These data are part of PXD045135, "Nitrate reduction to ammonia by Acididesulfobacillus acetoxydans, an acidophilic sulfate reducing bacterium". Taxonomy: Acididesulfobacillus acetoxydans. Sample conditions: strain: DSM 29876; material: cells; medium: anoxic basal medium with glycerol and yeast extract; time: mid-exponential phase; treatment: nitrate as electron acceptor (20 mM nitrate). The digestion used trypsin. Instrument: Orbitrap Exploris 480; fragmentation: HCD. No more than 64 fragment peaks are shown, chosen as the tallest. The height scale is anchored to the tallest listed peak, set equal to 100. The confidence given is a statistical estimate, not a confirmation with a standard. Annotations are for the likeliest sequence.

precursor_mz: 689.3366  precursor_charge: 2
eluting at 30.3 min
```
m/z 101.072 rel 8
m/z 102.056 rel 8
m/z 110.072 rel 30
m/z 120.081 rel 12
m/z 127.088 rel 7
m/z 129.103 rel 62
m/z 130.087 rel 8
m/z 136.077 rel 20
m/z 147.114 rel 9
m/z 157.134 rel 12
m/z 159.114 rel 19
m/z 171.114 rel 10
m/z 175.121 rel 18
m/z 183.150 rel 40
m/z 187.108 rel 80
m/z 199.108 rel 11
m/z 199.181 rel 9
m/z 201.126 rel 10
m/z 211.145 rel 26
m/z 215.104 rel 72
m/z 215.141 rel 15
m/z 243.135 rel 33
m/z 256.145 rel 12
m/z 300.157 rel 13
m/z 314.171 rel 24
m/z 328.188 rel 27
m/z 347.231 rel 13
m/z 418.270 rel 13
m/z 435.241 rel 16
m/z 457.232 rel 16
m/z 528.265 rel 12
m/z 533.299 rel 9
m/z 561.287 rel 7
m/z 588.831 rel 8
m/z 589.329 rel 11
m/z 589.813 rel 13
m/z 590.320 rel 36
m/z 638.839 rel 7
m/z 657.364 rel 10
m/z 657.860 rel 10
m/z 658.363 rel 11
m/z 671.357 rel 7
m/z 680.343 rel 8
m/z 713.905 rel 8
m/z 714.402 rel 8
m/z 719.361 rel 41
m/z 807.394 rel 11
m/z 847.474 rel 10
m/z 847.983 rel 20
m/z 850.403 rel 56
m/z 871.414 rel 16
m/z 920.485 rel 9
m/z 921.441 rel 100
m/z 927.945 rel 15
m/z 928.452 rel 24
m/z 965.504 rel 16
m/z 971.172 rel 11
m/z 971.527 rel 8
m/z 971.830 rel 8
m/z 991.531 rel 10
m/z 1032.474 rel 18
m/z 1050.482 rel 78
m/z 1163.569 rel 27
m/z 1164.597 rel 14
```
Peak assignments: y(1) +K 147.114, y(3) +SL 347.231, y(4) +A 418.270, y(5) +D 533.299, y(6) +G 590.320, y(7) +E 719.361, y(8) +M 850.403, y(9) +A 921.441, y(10) +E 1050.482, y(11) +L 1163.569, b(2) +DV 215.104, b(3) +L 328.188, b(4) +E 457.232, b(5) +A 528.265, y(1)-H2O 129.103, y(1)-NH3 130.087, y(10)-H2O 1032.474, a(2) 187.108, SL internal 201.126, LE-CO internal 215.141, LE internal 243.135, LEA internal 314.171, imm. E 102.056
Plausible peptides: {"DVLEAMEGDASLK": "99%"}
Monoisotopic mass: 1376.6493 Da | Mass error: +6.7 ppm | Share of listed intensity explained: 58% | Cleavages seen: 10 of 12 | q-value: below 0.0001 | Source protein: Glycerol kinase (glpK, A0A8S0WKX7) | Protein's organism: Acididesulfobacillus acetoxydans | Observed mass: 1376.659 Da | Order not fixed by the main ion series: D1-V2, S11-L12